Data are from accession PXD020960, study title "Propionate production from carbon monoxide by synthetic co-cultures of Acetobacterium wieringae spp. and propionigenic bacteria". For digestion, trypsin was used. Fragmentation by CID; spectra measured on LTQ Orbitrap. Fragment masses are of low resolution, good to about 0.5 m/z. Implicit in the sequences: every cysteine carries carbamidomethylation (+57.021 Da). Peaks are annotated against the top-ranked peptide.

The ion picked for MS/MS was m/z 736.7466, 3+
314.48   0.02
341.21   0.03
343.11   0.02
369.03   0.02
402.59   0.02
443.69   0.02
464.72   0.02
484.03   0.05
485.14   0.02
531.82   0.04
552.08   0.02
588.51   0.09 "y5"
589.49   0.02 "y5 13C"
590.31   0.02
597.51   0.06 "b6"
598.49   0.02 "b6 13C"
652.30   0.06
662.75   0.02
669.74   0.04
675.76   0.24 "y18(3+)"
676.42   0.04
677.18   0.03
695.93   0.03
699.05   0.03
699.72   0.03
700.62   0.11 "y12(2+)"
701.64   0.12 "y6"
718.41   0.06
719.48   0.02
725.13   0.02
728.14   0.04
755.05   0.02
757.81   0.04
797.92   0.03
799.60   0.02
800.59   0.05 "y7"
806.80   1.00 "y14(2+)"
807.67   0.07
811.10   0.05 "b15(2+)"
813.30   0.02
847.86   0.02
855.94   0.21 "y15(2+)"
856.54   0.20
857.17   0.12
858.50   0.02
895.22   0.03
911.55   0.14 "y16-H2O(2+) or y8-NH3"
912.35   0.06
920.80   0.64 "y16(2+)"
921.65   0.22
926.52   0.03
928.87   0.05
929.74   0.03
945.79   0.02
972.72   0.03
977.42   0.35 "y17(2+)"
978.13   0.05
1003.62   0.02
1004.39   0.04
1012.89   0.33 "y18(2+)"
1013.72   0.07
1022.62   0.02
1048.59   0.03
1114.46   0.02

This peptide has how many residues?
Residues: 20.

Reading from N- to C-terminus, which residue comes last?
Arginine (R).

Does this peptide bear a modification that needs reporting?
No modification to report.

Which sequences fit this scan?
LAALEVPDEVKDKVLGELNR
Est. probability: 99%

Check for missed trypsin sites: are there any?
Missed cleavages: 2; C-terminal to K11 and K13.

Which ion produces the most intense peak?
Identity of m/z 806.80: y14(2+) - the last 14 residues (PDEVKDKVLGELNR), charge 2+.

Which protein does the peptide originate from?
Lon protease (lon1_2, A0A1F2PIH4, Acetobacterium wieringae), residues 277 to 296.

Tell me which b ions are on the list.
b6 and b15.